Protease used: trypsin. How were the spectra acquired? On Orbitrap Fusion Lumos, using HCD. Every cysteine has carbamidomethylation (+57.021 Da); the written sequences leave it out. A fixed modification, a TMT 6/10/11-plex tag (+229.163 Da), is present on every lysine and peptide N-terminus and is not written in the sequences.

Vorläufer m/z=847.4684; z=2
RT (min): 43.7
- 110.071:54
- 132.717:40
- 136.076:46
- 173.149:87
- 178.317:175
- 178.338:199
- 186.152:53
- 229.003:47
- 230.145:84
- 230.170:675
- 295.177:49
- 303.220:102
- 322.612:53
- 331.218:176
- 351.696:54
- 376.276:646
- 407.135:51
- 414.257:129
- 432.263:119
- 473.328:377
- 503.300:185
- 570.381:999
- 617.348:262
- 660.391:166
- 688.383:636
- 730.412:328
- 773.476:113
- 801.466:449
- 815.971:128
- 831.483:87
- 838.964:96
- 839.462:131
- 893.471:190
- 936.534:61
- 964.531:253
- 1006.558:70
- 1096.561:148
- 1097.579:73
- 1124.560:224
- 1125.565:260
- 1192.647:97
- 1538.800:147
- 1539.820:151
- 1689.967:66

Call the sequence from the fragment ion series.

In neutral form, the 2+ precursor at m/z 847.4684 has a mass of 1692.922 Da.

y series, reading in from the C-terminus, initial value water plus a proton (19.018):
y1 376.276: +357.258 = K(+229.16)
y2 473.328: +97.052 = P
y3 570.381: +97.053 = P
y4 730.412: +160.031 = C(+57.02)
y5 893.471: +163.059 = Y
y6 1006.558: +113.087 = L/I
Last y ion to MH+: 687.37 = an unresolved gap

The b series is read from the N-terminus and starts from a proton (1.007):
b1 331.218: +330.211 = T with the terminal +229.16
b2 432.263: +101.045 = T
b3 503.300: +71.037 = A
b4 617.348: +114.048 = N
b5 688.383: +71.035 = A
b6 801.466: +113.083 = L/I
b7 964.531: +163.065 = Y
b8 1124.560: +160.029 = C(+57.02)
From the last b ion to the whole peptide (MH+, less water): 551.36 = an unresolved gap

The sequence assigned to this spectrum is TTANAIYCPPK, and its computed mass is 1692.927 Da. Telling L from I takes more than these masses.

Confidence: high
Peaks accounted for: y1 (376.276), y2 (473.328), y3 (570.381), y4 (730.412), y5 (893.471), y6 (1006.558), b1 (331.218), b2 (432.263), b3 (503.300), b4 (617.348), b5 (688.383), b6 (801.466), b7 (964.531), b8 (1124.560), b2-H2O (414.257), a1 (303.220), a5 (660.391), a6 (773.476), a7 (936.534), a8 (1096.561), prec-NH3^2 (838.964), Y immonium (136.076), tag ion (230.170), prec-NH3^2 13C (839.462), b8 13C (1125.565)